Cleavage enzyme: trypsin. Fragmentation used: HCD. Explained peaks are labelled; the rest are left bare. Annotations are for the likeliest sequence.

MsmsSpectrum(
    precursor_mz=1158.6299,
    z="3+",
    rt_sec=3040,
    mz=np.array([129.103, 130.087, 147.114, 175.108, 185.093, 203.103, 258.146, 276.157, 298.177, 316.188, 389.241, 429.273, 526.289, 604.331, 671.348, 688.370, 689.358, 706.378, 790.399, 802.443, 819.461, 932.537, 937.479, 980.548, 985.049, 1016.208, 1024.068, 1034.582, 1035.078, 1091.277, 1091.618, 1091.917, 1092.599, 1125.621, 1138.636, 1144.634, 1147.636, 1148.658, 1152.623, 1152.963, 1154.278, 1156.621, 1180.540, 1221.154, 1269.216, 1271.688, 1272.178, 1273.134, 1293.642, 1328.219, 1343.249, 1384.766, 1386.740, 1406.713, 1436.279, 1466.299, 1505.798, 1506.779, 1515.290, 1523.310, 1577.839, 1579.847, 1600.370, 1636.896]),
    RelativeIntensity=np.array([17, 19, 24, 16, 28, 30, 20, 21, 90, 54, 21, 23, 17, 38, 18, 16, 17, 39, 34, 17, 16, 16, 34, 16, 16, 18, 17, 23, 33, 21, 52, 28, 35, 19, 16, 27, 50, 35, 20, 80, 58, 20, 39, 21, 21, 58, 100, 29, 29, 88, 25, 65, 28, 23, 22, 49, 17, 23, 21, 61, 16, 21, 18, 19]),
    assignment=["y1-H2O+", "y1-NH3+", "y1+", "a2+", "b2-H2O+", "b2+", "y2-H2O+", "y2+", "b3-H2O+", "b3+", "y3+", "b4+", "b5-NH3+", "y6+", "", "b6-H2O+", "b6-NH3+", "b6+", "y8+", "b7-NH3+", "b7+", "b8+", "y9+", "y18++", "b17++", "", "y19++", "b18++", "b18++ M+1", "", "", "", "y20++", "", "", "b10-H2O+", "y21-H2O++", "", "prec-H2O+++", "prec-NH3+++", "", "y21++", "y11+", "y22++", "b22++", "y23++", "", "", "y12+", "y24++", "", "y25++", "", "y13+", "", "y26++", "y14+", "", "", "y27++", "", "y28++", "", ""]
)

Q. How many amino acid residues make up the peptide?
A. The peptide is 31 residues long.

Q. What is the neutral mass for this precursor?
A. In daltons, 3472.868, from (m/z − 1.00728) × 3.

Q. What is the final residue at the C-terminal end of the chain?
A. K = lysine.

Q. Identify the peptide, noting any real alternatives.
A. TTLLNYILTEQHSKRVAVILNEFGEGSALEK (confident)